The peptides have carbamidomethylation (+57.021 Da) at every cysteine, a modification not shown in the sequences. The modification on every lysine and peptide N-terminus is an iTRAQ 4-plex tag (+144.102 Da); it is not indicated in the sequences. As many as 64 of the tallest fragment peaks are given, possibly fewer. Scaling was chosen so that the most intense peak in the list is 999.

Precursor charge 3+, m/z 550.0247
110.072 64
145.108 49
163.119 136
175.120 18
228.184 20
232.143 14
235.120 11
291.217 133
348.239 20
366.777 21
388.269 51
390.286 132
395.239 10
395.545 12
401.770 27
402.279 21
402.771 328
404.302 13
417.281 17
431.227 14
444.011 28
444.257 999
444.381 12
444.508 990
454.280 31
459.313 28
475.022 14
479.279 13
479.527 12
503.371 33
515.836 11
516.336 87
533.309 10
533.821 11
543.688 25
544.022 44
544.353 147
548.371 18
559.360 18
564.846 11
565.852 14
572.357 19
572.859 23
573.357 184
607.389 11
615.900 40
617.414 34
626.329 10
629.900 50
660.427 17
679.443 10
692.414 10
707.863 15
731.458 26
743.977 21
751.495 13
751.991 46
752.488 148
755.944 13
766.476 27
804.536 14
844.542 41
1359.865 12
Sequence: KKDINNIVK
Match confidence: high
Modified residues: only the fixed ones | Molecular formula: C63[13C]12H134N18[15N]4O18 | Precursor error: -0.5 ppm | Cleavages seen: 6 of 8 | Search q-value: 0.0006 | From protein: COP9 signalosome complex subunit 7b (COPS7B, Q9H9Q2) | Position in protein: 164-172 | Organism: Homo sapiens | Measured neutral mass: 1647.052 Da | Residues whose order the peaks leave open: K1-D3
Interpreted peaks:
110.072 64 ?
145.108 49 tag ion
163.119 136 ?
175.120 18 ?
228.184 20 ?
232.143 14 ?
235.120 11 ?
291.217 133 y1
348.239 20 ?
366.777 21 ?
388.269 51 ?
390.286 132 y2
395.239 10 ?
395.545 12 ?
401.770 27 ?
402.279 21 ?
402.771 328 b3++
404.302 13 ?
417.281 17 ?
431.227 14 ?
444.011 28 ?
444.257 999 ?
444.381 12 ?
444.508 990 ?
454.280 31 ?
459.313 28 b4++
475.022 14 ?
479.279 13 ?
479.527 12 ?
503.371 33 y3
515.836 11 ?
516.336 87 b5++
533.309 10 ?
533.821 11 ?
543.688 25 ?
544.022 44 prec-H2O+++
544.353 147 prec-NH3+++
548.371 18 ?
559.360 18 ?
564.846 11 b6-NH3++
565.852 14 ?
572.357 19 ?
572.859 23 ?
573.357 184 b6++
607.389 11 y8-H2O++
615.900 40 ?
617.414 34 y4
626.329 10 ?
629.900 50 b7++
660.427 17 ?
679.443 10 ?
692.414 10 ?
707.863 15 ?
731.458 26 y5
743.977 21 ?
751.495 13 ?
751.991 46 ?
752.488 148 ?
755.944 13 ?
766.476 27 ?
804.536 14 b3
844.542 41 y6
1359.865 12 ?

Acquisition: The sample was taken from Homo sapiens. Sample conditions: strain: HCT116; material: cells; health: colorectal cancer; itraq mix: metastatic clone (116, 117) vs non-metastatic parent clone (114, 115). Digestion enzyme: trypsin. The spectra were recorded on LTQ Orbitrap Velos.